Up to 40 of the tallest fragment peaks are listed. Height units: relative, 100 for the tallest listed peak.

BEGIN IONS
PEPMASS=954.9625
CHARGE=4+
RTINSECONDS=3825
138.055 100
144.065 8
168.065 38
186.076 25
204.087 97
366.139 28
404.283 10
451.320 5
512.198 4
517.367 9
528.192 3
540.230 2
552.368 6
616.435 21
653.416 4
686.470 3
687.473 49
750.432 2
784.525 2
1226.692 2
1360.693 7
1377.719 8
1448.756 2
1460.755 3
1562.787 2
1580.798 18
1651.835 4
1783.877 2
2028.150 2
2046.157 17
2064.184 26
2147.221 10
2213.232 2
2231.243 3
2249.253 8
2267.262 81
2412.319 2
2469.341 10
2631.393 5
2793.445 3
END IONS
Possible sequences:
1) [TMTpro]-VLVAPPSEEANTTK[TMTpro] with an N-glycan of about 1753 Da, composition not settled, probable
Precursor neutral mass: 3815.821 Da
Fragment annotation: 138.055 HexNAc fragment oxonium, 144.065 HexNAc fragment oxonium, 168.065 HexNAc-2H2O oxonium, 186.076 HexNAc-H2O oxonium, 204.087 HexNAc oxonium, 366.139 HexHexNAc oxonium, 404.283 b1, 451.320 y1, 512.198 HexHexNAcFuc oxonium, 517.367 b2, 528.192 Hex2HexNAc oxonium, 540.230 internal PPSEE, 552.368 y2, 616.435 b3, 653.416 y3, 687.473 b4, 750.432 y4-17, 784.525 b5, 1226.692 b9, 1360.693 y10-17, 1377.719 y10, 1448.756 y11, 2064.184 Y0, 2267.262 Y1

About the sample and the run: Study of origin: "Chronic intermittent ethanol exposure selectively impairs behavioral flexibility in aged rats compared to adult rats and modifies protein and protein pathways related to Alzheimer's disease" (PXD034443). Sample from Rattus norvegicus. Experimental condition: material: hippocampus; time: young adult (8 weeks old at start); tmt mix: ethanol gavage and water gavage rats; fraction: 2. Enzymatic digestion was performed using trypsin. Instrument | Q Exactive HF.